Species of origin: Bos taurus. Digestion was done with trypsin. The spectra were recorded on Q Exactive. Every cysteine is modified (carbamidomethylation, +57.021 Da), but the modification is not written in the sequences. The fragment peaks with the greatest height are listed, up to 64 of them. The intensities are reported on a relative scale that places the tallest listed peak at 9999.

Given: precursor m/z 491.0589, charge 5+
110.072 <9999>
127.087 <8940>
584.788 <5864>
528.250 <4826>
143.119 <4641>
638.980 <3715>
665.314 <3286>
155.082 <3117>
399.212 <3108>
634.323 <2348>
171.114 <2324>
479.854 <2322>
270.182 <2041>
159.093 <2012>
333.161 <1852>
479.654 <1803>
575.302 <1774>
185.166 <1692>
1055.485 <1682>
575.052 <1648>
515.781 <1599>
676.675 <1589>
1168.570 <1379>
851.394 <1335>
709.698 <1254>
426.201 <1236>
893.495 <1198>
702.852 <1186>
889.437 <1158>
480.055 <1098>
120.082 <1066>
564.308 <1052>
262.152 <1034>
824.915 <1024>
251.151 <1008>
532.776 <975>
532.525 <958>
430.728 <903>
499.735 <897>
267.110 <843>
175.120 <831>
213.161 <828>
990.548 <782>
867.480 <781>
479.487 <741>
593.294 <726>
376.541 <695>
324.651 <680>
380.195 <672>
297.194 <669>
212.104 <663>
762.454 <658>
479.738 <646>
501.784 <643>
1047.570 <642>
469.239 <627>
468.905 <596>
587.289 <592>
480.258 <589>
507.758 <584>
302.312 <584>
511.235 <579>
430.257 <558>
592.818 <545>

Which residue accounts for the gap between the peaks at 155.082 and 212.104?
The match is glycine (G): gap 57.022, residue mass 57.021.

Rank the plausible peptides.
* GPGIVLHELMHVLGFWHEHSR (prob. 0.99)

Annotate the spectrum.
110.072: immonium H, 120.082: immonium F, 127.087: a2, 143.119: int. GI-CO, 155.082: b2, 159.093: immonium W, 171.114: int. GI, 175.120: y1, 185.166: int. IV-CO, 212.104: b3, 213.161: int. IV, 251.151: int. LH, 262.152: y2, 267.110: int. HE, 270.182: int. GIV, 324.651: y5-NH3²⁺, 333.161: y5²⁺, 380.195: int. LHE, 399.212: y3, 426.201: y6²⁺, 468.905: y11³⁺, 469.239: y11³⁺ isotope, 479.654: y20⁵⁺, 479.854: y20⁵⁺ isotope, 480.055: y20⁵⁺ 2nd isotope, 480.258: y20⁵⁺ 3rd isotope, 499.735: y7²⁺, 511.235: int. HELM, 528.250: y4, 584.788: y9²⁺, 592.818: b11²⁺, 593.294: y14³⁺, 634.323: y10²⁺, 638.980: y15³⁺, 665.314: y5, 676.675: y16³⁺, 702.852: y11²⁺, 709.698: y17³⁺, 824.915: y13²⁺, 851.394: y6, 889.437: y14²⁺, 1047.570: b10, 1055.485: y8, 1168.570: y9